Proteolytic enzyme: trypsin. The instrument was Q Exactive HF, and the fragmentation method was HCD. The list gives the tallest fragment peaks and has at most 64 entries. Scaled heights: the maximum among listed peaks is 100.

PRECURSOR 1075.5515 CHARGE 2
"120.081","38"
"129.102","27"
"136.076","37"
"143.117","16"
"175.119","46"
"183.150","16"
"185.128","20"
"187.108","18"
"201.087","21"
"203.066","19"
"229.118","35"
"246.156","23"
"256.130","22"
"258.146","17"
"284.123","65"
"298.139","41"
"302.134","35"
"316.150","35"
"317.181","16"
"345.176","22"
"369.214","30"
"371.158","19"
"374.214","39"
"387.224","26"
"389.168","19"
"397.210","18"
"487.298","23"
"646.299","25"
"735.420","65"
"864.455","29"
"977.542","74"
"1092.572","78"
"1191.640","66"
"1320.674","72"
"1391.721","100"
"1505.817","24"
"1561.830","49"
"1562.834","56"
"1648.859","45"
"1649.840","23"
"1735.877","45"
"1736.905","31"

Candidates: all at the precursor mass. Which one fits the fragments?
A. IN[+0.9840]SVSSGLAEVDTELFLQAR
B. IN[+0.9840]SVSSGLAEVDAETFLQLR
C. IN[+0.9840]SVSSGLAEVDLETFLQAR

Pick C, IN[+0.9840]SVSSGLAEVDLETFLQAR.

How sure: fairly confident
Fragment annotation: imm F = 120.081 | y1 = 175.119 | internal LA = 185.128 | internal SV = 187.108 | internal AE = 201.087 | internal N[+0.9840]S = 203.066 | b2 = 229.118 | y2 = 246.156 | internal SGL = 258.146 | internal N[+0.9840]SV-H2O = 284.123 | b3-H2O = 298.139 | internal N[+0.9840]SV = 302.134 | b3 = 316.150 | internal SSGL = 345.176 | y3 = 374.214 | internal N[+0.9840]SVS = 389.168 | b4-H2O = 397.210 | y4 = 487.298 | b7 = 646.299 | y6 = 735.420 | y7 = 864.455 | y8 = 977.542 | y9 = 1092.572 | y10 = 1191.640 | y11 = 1320.674 | y12 = 1391.721 | y14 = 1561.830 | y14 M+1 = 1562.834 | y15 = 1648.859 | y16 = 1735.877